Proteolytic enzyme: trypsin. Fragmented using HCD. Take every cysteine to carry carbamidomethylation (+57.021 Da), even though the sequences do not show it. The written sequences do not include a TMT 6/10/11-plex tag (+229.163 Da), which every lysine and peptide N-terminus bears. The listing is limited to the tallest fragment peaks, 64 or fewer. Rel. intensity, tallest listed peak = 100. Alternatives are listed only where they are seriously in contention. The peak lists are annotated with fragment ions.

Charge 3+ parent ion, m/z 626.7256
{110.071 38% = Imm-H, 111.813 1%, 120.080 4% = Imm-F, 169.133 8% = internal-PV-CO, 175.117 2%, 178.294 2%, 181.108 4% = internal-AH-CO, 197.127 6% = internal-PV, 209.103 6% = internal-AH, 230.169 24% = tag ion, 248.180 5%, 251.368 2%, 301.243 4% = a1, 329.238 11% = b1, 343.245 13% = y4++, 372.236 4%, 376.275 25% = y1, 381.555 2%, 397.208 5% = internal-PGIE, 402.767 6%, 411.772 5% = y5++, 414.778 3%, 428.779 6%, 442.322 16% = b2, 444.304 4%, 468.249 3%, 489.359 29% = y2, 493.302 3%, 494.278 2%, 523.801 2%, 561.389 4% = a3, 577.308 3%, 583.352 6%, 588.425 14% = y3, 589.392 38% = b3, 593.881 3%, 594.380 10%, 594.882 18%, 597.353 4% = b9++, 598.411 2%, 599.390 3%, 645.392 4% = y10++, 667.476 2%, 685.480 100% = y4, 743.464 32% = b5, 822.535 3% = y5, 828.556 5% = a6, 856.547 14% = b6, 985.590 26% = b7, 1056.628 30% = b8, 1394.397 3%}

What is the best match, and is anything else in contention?
VLFPGIEAHPVLK
Reliability: 0.99

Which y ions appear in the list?
y1, y2, y3, y4, y5 and y10.